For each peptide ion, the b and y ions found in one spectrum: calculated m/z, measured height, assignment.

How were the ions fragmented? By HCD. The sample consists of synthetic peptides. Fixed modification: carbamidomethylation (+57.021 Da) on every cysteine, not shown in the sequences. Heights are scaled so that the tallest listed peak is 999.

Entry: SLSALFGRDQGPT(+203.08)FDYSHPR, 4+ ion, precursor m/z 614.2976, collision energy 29
175.119 ... 20 (y1)
201.123 ... 999 (b2)
205.119 ... 20 (y3(2+))
272.172 ... 270 (y2)
288.155 ... 250 (b3)
330.167 ... 20 (y5(2+))
359.193 ... 160 (b4)
409.231 ... 80 (y3)
461.214 ... 80 (y7(2+))
472.277 ... 70 (b5)
496.263 ... 110 (y4)
615.317 ... 120 (b12(2+))
659.326 ... 320 (y5)
661.804 ... 20 (y9(2+))
699.333 ... 20 (y16(3+))
752.022 ... 20 (y18(3+))
774.353 ... 210 (y6)
918.419 ... 80 (y14(2+))
921.421 ... 170 (y7)
991.953 ... 120 (y15(2+))
1023.476 ... 20 (b17(2+))
1048.495 ... 70 (y16(2+))
1075.553 ... 20 (b10)
1132.575 ... 50 (b11)

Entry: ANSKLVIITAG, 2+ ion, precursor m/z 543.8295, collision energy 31
147.076 ... 599 (y2)
186.087 ... 130 (b2)
248.124 ... 500 (y3)
273.119 ... 30 (b3)
361.208 ... 60 (y4)
363.729 ... 80 (b7(2+))
401.214 ... 40 (b4)
420.271 ... 80 (b8(2+))
470.795 ... 170 (b9(2+))
514.298 ... 140 (b5)
613.367 ... 440 (b6)
726.451 ... 999 (b7)
839.535 ... 430 (b8)
940.583 ... 180 (b9)

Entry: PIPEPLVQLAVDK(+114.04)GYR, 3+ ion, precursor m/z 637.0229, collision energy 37
175.119 ... 140 (y1)
211.144 ... 729 (b2)
308.197 ... 30 (b3)
338.182 ... 50 (y2)
376.688 ... 30 (y5(2+))
395.204 ... 200 (y3)
426.222 ... 60 (y6(2+))
437.239 ... 470 (b4)
534.292 ... 60 (b5)
637.342 ... 699 (y4)
647.376 ... 240 (b6)
736.915 ... 160 (y12(2+))
746.445 ... 100 (b7)
752.369 ... 569 (y5)
851.437 ... 669 (y6)
874.503 ... 110 (b8)
922.474 ... 999 (y7)
1035.558 ... 629 (y8)
1163.617 ... 529 (y9)
1262.685 ... 290 (y10)
1375.769 ... 60 (y11)
1472.822 ... 160 (y12)

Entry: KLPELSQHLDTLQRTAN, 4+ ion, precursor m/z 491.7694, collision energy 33
133.061 ... 596 (y1)
204.098 ... 30 (y2)
242.186 ... 298 (b2)
295.156 ... 30 (y5(2+))
305.146 ... 15 (y3)
339.239 ... 30 (b3)
351.698 ... 15 (y6(2+))
421.563 ... 30 (b11(3+))
459.258 ... 15 (b12(3+))
461.247 ... 328 (y4)
467.261 ... 134 (b8(2+))
468.282 ... 164 (b4)
516.278 ... 15 (y9(2+))
523.803 ... 75 (b9(2+))
553.977 ... 15 (b14(3+))
581.317 ... 403 (b10(2+))
584.807 ... 30 (y10(2+))
587.660 ... 15 (b15(3+))
589.305 ... 999 (y5)
611.339 ... 30 (b16(3+))
631.841 ... 328 (b11(2+))
692.352 ... 89 (y12(2+))
702.389 ... 30 (y6)
933.515 ... 15 (b8)

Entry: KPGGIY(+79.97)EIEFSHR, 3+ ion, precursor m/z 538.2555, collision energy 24
175.119 ... 60 (y1)
200.109 ... 20 (y3(2+))
226.155 ... 410 (b2)
273.643 ... 160 (y4(2+))
312.178 ... 60 (y2)
338.164 ... 180 (y5(2+))
394.706 ... 130 (y6(2+))
399.210 ... 280 (y3)
413.181 ... 150 (b7(2+))
453.282 ... 40 (b5)
459.227 ... 10 (y7(2+))
469.723 ... 50 (b8(2+))
534.244 ... 120 (b9(2+))
546.278 ... 659 (y4)
580.742 ... 40 (y8(2+))
607.778 ... 10 (b10(2+))
637.284 ... 40 (y9(2+))
665.795 ... 40 (y10(2+))
675.321 ... 500 (y5)
694.306 ... 999 (y11(2+))
696.312 ... 60 (b6)
719.824 ... 10 (b12(2+))
742.832 ... 529 (y12(2+))
788.405 ... 60 (y6)
825.354 ... 490 (b7)
917.448 ... 20 (y7)
938.438 ... 310 (b8)
1067.481 ... 180 (b9)
1160.477 ... 10 (y8)

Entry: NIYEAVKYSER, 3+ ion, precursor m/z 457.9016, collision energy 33
175.119 ... 300 (y1)
228.134 ... 70 (b2)
277.632 ... 10 (y4(2+))
304.162 ... 60 (y2)
341.680 ... 240 (y5(2+))
391.198 ... 410 (b3)
426.732 ... 350 (y7(2+))
491.254 ... 450 (y8(2+))
554.257 ... 999 (y4)
572.785 ... 629 (y9(2+))
629.327 ... 40 (y10(2+))
682.352 ... 689 (y5)
781.420 ... 270 (y6)
852.457 ... 400 (y7)
981.504 ... 120 (b8)

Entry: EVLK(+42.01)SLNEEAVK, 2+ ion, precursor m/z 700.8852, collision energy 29
147.113 ... 60 (y1)
229.118 ... 230 (b2)
246.181 ... 40 (y2)
317.218 ... 60 (y3)
342.202 ... 40 (b3)
446.261 ... 40 (y4)
512.308 ... 40 (b4)
530.288 ... 170 (y9(2+))
575.304 ... 50 (y5)
586.830 ... 310 (y10(2+))
599.340 ... 20 (b5)
689.346 ... 150 (y6)
802.430 ... 190 (y7)
889.463 ... 999 (y8)
1059.568 ... 370 (y9)
1172.652 ... 210 (y10)

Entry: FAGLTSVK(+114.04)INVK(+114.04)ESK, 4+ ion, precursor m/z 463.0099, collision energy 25
147.113 ... 80 (y1)
219.113 ... 250 (b2)
234.145 ... 190 (y2)
276.134 ... 150 (b3)
303.166 ... 30 (y4(2+))
352.701 ... 70 (y5(2+))
363.187 ... 170 (y3)
389.218 ... 110 (b4)
391.891 ... 40 (y8(3+))
409.722 ... 60 (y6(2+))
424.914 ... 70 (y9(3+))
453.925 ... 40 (y10(3+))
459.756 ... 20 (b8(2+))
466.264 ... 140 (y7(2+))
487.607 ... 40 (y11(3+))
490.266 ... 70 (b5)
516.298 ... 10 (b9(2+))
525.302 ... 30 (y12(3+))
544.309 ... 50 (y13(3+))
567.988 ... 50 (y14(3+))
573.319 ... 50 (b10(2+))
577.298 ... 100 (b6)
587.333 ... 999 (y8(2+))
605.325 ... 390 (y4)
622.854 ... 20 (b11(2+))
636.867 ... 370 (y9(2+))
676.366 ... 30 (b7)
680.383 ... 300 (y10(2+))
704.394 ... 160 (y5)
730.907 ... 300 (y11(2+))
787.449 ... 30 (y12(2+))
815.960 ... 20 (y13(2+))
818.437 ... 220 (y6)
918.504 ... 10 (b8)
931.521 ... 110 (y7)
1173.659 ... 20 (y8)

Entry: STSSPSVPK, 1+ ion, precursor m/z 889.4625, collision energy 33
147.113 ... 80 (y1)
189.087 ... 120 (b2)
244.166 ... 999 (y2)
343.234 ... 110 (y3)
363.151 ... 130 (b4)
460.204 ... 60 (b5)
527.319 ... 480 (y5)
547.236 ... 160 (b6)
614.351 ... 90 (y6)
646.304 ... 180 (b7)
701.383 ... 70 (y7)

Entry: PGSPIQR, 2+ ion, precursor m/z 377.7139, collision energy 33
155.081 ... 380 (b2)
175.119 ... 649 (y1)
242.114 ... 160 (b3)
257.161 ... 110 (y4(2+))
303.178 ... 100 (y2)
416.262 ... 120 (y3)
513.314 ... 599 (y4)
600.346 ... 350 (y5)
657.368 ... 999 (y6)

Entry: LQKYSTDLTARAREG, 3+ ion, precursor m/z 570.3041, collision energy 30
242.150 ... 203 (b2)
370.245 ... 54 (b3)
437.249 ... 175 (y8(2+))
533.308 ... 27 (b4)
545.286 ... 40 (y10(2+))
588.802 ... 283 (y11(2+))
670.334 ... 702 (y12(2+))
734.381 ... 999 (y13(2+))
798.410 ... 54 (y14(2+))
836.415 ... 13 (b7)

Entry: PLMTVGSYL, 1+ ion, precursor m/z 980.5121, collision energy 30
211.144 ... 999 (b2)
295.165 ... 125 (y2)
342.185 ... 624 (b3)
439.219 ... 62 (y4)
443.232 ... 853 (b4)
538.287 ... 62 (y5)
542.301 ... 166 (b5)
599.322 ... 62 (b6)
639.335 ... 62 (y6)
686.354 ... 135 (b7)